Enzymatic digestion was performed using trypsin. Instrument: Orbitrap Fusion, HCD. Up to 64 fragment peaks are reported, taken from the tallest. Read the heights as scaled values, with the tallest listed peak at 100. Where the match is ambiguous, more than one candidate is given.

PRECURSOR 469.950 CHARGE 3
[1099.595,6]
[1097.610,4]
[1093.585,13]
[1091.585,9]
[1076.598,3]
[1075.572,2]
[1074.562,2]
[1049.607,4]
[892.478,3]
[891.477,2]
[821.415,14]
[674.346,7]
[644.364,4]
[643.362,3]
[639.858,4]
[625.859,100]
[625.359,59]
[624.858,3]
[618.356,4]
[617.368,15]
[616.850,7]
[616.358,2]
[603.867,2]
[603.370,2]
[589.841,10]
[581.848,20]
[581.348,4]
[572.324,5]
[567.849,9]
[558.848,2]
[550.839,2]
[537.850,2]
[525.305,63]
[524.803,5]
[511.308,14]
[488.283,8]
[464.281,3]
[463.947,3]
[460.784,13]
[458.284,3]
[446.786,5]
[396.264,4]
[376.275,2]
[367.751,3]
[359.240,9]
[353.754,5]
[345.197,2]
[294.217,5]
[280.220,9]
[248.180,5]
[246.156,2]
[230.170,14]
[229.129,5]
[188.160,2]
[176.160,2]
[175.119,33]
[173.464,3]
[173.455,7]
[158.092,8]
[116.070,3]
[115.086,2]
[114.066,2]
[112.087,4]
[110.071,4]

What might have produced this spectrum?
* (+229.16)-K(+229.16)FGEEIAR | secure, 99%

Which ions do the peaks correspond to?
175.119,y1
246.156,y2
359.240,y3
488.283,y4
674.346,y6
821.415,y7
294.217,b1²⁺
367.751,b2²⁺
396.264,b3²⁺
460.784,b4²⁺
1049.607,b5
525.305,b5²⁺
581.848,b6²⁺
617.368,b7²⁺
158.092,y1-NH3
229.129,y2-NH3
463.947,parent-H2O³⁺
112.087,imm(R-NH3)
230.170,tag ion
464.281,parent-H2O³⁺ isotope